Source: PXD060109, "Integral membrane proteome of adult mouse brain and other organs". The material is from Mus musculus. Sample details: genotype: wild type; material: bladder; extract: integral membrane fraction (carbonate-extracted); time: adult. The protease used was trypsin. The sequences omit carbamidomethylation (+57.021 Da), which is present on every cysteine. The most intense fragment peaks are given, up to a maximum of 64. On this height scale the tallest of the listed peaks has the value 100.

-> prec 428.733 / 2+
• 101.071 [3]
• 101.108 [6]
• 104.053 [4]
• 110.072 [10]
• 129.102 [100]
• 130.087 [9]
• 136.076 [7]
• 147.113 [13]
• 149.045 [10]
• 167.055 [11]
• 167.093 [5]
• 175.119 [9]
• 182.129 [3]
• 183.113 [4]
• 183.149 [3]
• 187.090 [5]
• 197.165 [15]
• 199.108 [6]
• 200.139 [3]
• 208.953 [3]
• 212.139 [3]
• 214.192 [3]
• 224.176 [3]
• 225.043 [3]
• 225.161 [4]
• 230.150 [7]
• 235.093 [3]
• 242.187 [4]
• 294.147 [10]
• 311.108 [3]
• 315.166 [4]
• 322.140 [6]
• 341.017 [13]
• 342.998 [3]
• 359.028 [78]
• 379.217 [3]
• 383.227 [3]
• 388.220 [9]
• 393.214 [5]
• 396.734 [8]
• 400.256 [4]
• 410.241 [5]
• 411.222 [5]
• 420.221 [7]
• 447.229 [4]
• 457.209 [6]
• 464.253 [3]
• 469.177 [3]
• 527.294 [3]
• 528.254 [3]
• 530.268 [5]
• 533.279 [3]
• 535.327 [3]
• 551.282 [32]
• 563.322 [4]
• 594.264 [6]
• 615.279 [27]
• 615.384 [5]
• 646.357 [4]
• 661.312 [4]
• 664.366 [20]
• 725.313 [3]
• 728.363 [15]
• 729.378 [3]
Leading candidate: KISAYM[+15.9949]K
Match probability: 99%
Could also be: nothing close
Molecular formula: C38H65N9O11S | Monoisotopic mass: 855.4524 Da | Intensity explained: 56% | Cleavages seen: 6 of 6 | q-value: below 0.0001 | Stretches of unproven order: none
Assigned peaks:
• 101.071 [3] (n/a)
• 101.108 [6] (a1)
• 104.053 [4] (M immonium)
• 110.072 [10] (n/a)
• 129.102 [100] (y1-H2O)
• 130.087 [9] (y1-NH3)
• 136.076 [7] (Y immonium)
• 147.113 [13] (y1)
• 149.045 [10] (n/a)
• 167.055 [11] (n/a)
• 167.093 [5] (n/a)
• 175.119 [9] (n/a)
• 182.129 [3] (n/a)
• 183.113 [4] (n/a)
• 183.149 [3] (n/a)
• 187.090 [5] (n/a)
• 197.165 [15] (n/a)
• 199.108 [6] (n/a)
• 200.139 [3] (n/a)
• 208.953 [3] (n/a)
• 212.139 [3] (n/a)
• 214.192 [3] (a2)
• 224.176 [3] (b2-H2O)
• 225.043 [3] (n/a)
• 225.161 [4] (b2-NH3)
• 230.150 [7] (y2-CH4SO)
• 235.093 [3] (n/a)
• 242.187 [4] (b2)
• 294.147 [10] (y2)
• 311.108 [3] (n/a)
• 315.166 [4] (n/a)
• 322.140 [6] (internal SAY)
• 341.017 [13] (n/a)
• 342.998 [3] (n/a)
• 359.028 [78] (n/a)
• 379.217 [3] (n/a)
• 383.227 [3] (b4-NH3)
• 388.220 [9] (n/a)
• 393.214 [5] (y3-CH4SO)
• 396.734 [8] (prec-CH4SO++)
• 400.256 [4] (b4)
• 410.241 [5] (n/a)
• 411.222 [5] (n/a)
• 420.221 [7] (prec-NH3++)
• 447.229 [4] (n/a)
• 457.209 [6] (y3)
• 464.253 [3] (y4-CH4SO)
• 469.177 [3] (internal SAYM[+15.9949])
• 527.294 [3] (n/a)
• 528.254 [3] (y4)
• 530.268 [5] (n/a)
• 533.279 [3] (n/a)
• 535.327 [3] (a5)
• 551.282 [32] (y5-CH4SO)
• 563.322 [4] (b5)
• 594.264 [6] (n/a)
• 615.279 [27] (y5)
• 615.384 [5] (n/a)
• 646.357 [4] (b6-CH4SO)
• 661.312 [4] (n/a)
• 664.366 [20] (y6-CH4SO)
• 725.313 [3] (n/a)
• 728.363 [15] (y6)
• 729.378 [3] (n/a)